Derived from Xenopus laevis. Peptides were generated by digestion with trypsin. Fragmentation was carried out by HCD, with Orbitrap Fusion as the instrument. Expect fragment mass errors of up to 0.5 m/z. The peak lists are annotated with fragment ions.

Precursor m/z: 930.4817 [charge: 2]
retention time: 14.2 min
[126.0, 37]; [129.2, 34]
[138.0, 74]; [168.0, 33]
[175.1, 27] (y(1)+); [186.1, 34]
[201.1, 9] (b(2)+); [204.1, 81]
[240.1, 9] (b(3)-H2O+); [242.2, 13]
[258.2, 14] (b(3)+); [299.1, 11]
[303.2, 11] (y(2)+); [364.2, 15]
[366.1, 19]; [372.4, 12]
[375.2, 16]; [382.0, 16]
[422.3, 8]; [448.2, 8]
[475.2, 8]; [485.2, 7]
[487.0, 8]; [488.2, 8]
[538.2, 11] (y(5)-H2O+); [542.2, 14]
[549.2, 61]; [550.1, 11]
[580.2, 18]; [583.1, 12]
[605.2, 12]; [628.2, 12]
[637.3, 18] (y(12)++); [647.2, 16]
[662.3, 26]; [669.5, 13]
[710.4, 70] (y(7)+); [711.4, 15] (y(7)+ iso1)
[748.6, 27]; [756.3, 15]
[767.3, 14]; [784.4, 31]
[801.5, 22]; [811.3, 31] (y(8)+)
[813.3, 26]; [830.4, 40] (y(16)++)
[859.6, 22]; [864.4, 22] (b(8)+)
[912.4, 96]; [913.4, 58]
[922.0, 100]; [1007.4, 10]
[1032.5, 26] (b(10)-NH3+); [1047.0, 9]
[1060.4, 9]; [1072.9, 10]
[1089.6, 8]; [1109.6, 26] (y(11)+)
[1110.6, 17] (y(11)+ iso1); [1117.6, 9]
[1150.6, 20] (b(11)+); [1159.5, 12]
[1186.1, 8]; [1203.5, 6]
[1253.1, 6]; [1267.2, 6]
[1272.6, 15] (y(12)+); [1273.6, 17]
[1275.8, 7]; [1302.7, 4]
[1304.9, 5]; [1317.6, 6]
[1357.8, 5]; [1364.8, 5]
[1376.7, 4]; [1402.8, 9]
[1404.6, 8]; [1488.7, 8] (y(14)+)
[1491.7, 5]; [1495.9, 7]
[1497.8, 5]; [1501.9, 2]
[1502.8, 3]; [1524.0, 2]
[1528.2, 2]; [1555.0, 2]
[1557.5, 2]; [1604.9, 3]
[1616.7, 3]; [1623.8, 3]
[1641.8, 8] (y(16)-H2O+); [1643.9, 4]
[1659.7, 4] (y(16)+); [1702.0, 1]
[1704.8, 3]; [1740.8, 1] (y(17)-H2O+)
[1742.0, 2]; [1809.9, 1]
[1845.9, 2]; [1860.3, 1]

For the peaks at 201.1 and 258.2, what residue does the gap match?
Taking the difference yields 57.1, in agreement with glycine (G), residue mass 57.0.

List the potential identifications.
TVGNSEYLGKTPGPGVQR, probability 0.99

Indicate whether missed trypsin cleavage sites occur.
1, C-terminal to K10.

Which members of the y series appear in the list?
y1, y2, y7, y8, y11, y12, y14 and y16.

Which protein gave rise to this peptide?
Eukaryotic translation initiation factor 4 gamma 2 (XELAEV_18021771mg, A0A974HML4), residues 134 to 151; the same sequence is also encoded elsewhere (other genes: 1).

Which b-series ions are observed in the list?
b2, b3, b8 and b11.